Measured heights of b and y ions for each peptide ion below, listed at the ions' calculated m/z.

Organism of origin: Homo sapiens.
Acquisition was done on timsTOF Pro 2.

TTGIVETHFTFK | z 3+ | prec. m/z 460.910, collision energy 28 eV
395.23	86	y3
504.76	64	y8^2
589.81	100	y10^2
640.34	59	y11^2
679.36	50	y5
780.40	62	y6
909.45	41	y7
1008.51	8	y8

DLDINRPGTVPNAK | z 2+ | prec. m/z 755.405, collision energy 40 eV
218.15	54	y2
344.15	65	b3
429.25	65	y4
457.23	61	b4
528.31	37	y5
686.38	55	y7
727.37	69	b6
783.44	50	y8
982.50	8	b9
1053.58	43	y10
1081.56	100	b10
1166.66	47	y11
1281.69	35	y12
1292.66	57	b12
1363.70	44	b13

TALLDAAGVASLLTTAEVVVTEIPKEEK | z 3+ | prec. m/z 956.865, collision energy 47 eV
399.26	56	b4
585.32	92	b6
630.35	100	y5
743.43	48	y6
786.43	79	y14^2
812.45	60	b9
1072.59	39	y9
1142.64	50	y22^2
1171.66	34	y10
1178.15	34	y23^2
1270.73	24	y11
1348.75	52	y26^2
1571.85	24	y14

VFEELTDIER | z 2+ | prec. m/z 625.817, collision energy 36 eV
247.14	45	b2
304.16	37	y2
376.19	32	b3
417.25	26	y3
505.23	22	b4
532.27	14	y4
633.32	37	y5
746.40	38	y6
875.45	44	y7
947.47	8	b8
1004.49	100	y8
1151.56	52	y9

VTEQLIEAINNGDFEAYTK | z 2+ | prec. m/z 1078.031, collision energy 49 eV
248.16	54	y2
330.17	40	b3
411.22	41	y3
458.22	53	b4
482.26	56	y4
571.31	54	b5
611.30	32	y5
684.39	71	b6
758.37	37	y6
813.44	50	b7
873.40	11	y7
884.47	100	b8
930.42	47	y8
997.56	47	b9
1044.46	39	y9
1111.60	34	b10
1158.51	33	y10
1225.64	26	b11
1271.59	49	y11
1282.66	23	b12
1342.63	46	y12
1471.67	18	y13
1584.75	31	y14
1697.84	19	y15

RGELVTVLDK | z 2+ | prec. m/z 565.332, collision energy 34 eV
262.14	25	y2
343.17	26	b3
375.22	28	y3
456.26	36	b4
474.29	52	y4
555.32	30	b5
575.34	52	y5
656.37	100	b6
674.41	27	y6
755.44	83	b7
868.53	61	b8
973.56	23	y9
983.55	21	b9

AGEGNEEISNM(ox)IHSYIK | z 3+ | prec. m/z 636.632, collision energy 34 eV
258.11	40	b3
260.20	75	y2
423.26	29	y3
429.17	80	b5
510.29	24	y4
554.78	91	y9^2
558.22	47	b6
611.32	58	y10^2
647.35	66	y5
675.84	84	y11^2
687.26	100	b7
740.36	57	y12^2
743.32	45	b14^2
760.44	83	y6
797.38	39	y13^2
800.34	45	b8
824.85	72	b15^2
825.89	70	y14^2
881.39	70	b16^2
890.41	47	y15^2
907.47	39	y7
918.93	53	y16^2
1021.51	40	y8
1108.55	81	y9
1221.63	62	y10
1350.67	27	y11
1479.71	54	y12